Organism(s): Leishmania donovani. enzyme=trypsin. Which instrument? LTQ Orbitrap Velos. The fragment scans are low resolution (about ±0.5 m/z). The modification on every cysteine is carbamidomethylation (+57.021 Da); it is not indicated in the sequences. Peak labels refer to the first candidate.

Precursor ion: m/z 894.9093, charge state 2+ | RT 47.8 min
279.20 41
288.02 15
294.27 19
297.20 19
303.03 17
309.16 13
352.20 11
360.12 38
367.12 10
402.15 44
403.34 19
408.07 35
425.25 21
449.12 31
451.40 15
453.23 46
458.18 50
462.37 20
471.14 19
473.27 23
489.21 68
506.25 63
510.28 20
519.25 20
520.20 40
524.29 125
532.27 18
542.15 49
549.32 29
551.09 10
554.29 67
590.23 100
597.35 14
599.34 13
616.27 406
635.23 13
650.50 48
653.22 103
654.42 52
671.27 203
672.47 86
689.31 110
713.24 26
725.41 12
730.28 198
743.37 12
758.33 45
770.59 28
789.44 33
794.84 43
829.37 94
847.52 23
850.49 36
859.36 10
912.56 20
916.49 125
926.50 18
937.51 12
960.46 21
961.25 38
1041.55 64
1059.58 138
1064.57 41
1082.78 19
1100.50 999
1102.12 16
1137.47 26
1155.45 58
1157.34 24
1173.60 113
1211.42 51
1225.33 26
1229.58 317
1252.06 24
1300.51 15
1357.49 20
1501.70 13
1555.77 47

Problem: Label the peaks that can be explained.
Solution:
519.25 y4
616.27 y5 +P
730.28 y6 +N
829.37 y7 +V
916.49 y8 +S
1100.50 y10 +PS
1229.58 y11 +E
794.84 y16 2+
489.21 b6
689.31 b8 +AE
960.46 b11 +PSS
1059.58 b12 +V
1173.60 b13 +N
713.24 y6-NH3
671.27 b8-H2O
1041.55 b12-H2O
1155.45 b13-H2O
758.33 a9

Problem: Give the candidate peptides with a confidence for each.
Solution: TVSGSGAEPSSVNPNDDR [secure]

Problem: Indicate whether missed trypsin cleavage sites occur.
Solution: There are none.